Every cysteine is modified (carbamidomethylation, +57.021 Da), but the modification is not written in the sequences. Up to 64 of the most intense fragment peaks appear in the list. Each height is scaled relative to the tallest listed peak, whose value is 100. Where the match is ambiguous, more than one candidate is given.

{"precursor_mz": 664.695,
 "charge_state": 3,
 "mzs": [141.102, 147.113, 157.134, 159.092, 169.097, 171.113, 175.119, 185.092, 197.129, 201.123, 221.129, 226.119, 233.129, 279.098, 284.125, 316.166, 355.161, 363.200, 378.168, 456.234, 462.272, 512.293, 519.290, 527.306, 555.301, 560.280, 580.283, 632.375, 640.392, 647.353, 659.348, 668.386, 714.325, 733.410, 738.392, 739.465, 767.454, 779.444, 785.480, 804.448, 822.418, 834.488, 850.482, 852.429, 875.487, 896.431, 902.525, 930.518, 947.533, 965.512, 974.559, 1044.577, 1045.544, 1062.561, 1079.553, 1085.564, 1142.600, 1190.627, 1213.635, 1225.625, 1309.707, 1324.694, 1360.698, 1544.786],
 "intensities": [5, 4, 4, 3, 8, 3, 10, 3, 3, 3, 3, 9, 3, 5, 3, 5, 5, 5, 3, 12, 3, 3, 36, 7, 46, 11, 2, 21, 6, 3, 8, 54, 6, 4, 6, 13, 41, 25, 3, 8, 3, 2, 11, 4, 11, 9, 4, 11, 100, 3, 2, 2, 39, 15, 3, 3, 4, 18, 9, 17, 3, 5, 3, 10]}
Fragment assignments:
947.533 y(9)
668.386 b(7)
555.301 b(6)
767.454 b(8)
1045.544 b(10)
519.290 y(5)
779.444 y(7)
632.375 y(6)
1225.625 y(11)
1062.561 y(10)
456.234 b(5)
930.518 b(9)
850.482 y(8)
175.119 y(1)
1213.635 b(12)
169.097 int PA
527.306 a(6)
640.392 a(7)
279.098 int YD
363.200 y(3)
1324.694 y(12)
316.166 int PAF
141.102 int PA-CO
1142.600 b(11)
902.525 a(9)
284.125 int DPA
462.272 y(4)
378.168 int VYD
171.113 int IG
1360.698 b(13)
Plausible peptides:
- RGGANVLVYDPAFIGVSTR (firm, 99%)
PTMs: none
Formula: C89H142N26O26
Theoretical neutral mass: 1991.0589 Da
Matched intensity: 74%
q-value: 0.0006
From protein: FkbM family methyltransferase (HWQ14_13505, A0A7H8UFA6)
Protein positions: 104-122
Species: Enterobacter cloacae
Order not fixed by the main ion series: R1-N5, S17-T18

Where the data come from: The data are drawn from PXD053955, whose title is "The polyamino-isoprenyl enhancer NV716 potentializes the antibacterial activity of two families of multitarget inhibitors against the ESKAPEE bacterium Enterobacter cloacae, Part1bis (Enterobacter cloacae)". Origin (species): Enterobacter cloacae. Sample conditions: strain: ATCC 23355; material: cell lysate; extract: streptavidin enrichment of click-labelled proteins. Digestion enzyme: trypsin. Note that the instrument was Q Exactive Plus. Processing: isotope clusters collapsed and converted to charge 1; other peaks left as measured.